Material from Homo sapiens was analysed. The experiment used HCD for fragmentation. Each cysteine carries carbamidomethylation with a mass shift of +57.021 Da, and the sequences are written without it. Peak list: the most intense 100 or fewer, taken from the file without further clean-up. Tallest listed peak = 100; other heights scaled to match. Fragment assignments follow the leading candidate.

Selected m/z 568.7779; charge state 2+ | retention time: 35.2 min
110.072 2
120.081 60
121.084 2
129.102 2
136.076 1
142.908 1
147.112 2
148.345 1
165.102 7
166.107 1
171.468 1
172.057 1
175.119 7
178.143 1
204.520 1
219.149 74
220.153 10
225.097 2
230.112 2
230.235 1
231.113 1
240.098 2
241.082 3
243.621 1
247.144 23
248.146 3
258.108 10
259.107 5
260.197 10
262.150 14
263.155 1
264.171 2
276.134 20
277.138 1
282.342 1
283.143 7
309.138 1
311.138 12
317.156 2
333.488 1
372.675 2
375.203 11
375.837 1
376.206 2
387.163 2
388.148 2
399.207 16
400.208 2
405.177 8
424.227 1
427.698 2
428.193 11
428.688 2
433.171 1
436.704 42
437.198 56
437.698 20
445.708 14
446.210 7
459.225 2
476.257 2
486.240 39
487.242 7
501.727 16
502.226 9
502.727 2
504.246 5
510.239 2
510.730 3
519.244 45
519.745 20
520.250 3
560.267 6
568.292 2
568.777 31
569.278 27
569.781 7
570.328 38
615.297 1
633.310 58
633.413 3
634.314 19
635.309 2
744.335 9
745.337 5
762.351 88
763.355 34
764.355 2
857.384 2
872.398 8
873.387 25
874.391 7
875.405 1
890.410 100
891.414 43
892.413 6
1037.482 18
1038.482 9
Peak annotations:
y1 +R	175.119
y2 +S	262.150
y3 +H	399.207
y4 +S	486.240
y4++	243.621
y5 +F	633.310
y5++	317.156
y6 +E	762.351
y7 +Q	890.410
y7++	445.708
y8 +F	1037.482
y8++	519.244
b2 +VF	247.144
b3 +Q	375.203
b4 +E	504.246
b7 +FSH	875.405
y5-H2O	615.297
y6-H2O	744.335
y6-H2O++	372.675
y7-H2O	872.398
y7-NH3	873.387
y7-H2O++	436.704
y7-NH3++	437.198
y8-H2O++	510.239
y8-NH3++	510.730
b7-H2O	857.384
a2	219.149
precursor-NH3++	560.267
precursor++	568.777
internal-SH	225.097
internal-QE-CO	230.112
internal-QE-H2O	240.098
internal-QE	258.108
internal-FQ	276.134
internal-FQE-H2O	387.163
internal-FQE	405.177
imm(H)	110.072
imm(F)	120.081
imm(F) 13C	121.084
a2 13C	220.153
b2 13C	248.146
y2 13C	263.155
internal-FQ 13C	277.138
b3 13C	376.206
y3 13C	400.208
y7-NH3++ 13C	437.698
y7++ 13C	446.210
y4 13C	487.242
y8++ 13C	519.745
y8++ 13C2	520.250
precursor++ 13C	569.278
precursor++ 13C2	569.781
y5 13C	634.314
y6-H2O 13C	745.337
y6 13C	763.355
y6 13C2	764.355
y7-NH3 13C	874.391
y7 13C	891.414
y7 13C2	892.413
y8 13C	1038.482
Candidate peptides:
* VFQEFSHSR (confidence 99%)
PTMs: none | Formula: C51H73N15O15 | Error: +0.2 ppm | Intensity explained: 87% | Backbone bonds with an ion: 8 of 8 | From protein: ATP-dependent DNA helicase DDX31 (DDX31, Q9H8H2) | Position in protein: 570-578 | Species: Homo sapiens